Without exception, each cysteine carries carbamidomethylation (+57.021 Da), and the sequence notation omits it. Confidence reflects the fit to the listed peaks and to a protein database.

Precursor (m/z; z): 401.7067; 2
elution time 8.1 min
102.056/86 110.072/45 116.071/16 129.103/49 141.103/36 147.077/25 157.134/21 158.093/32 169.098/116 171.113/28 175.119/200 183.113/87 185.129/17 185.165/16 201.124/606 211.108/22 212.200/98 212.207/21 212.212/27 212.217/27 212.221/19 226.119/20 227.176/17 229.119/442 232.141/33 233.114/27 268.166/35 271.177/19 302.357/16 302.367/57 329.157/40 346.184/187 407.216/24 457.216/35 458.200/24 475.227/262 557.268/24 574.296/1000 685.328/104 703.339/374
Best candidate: VEVENGR
Posterior probability: 0.99
Modifications: none; Monoisotopic mass: 801.3981 Da; Precursor mass error: +1.0 ppm; Cleavages seen: 6 of 6; Observed mass: 801.399 Da; Order not fixed by the main ion series: none
Matched peaks:
102.056  immonium E
158.093  y1-NH3
175.119  y1
201.124  a2
211.108  b2-H2O
229.119  b2
232.141  y2
329.157  y3-NH3
346.184  y3
457.216  y4-H2O
458.200  y4-NH3
475.227  y4
557.268  y5-NH3
574.296  y5
685.328  y6-H2O
703.339  y6

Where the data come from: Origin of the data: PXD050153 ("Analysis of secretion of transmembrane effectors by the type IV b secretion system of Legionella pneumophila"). The specimen is from Legionella pneumophila. The sample was digested using trypsin. The instrument in this experiment was Q Exactive; ions were fragmented by HCD.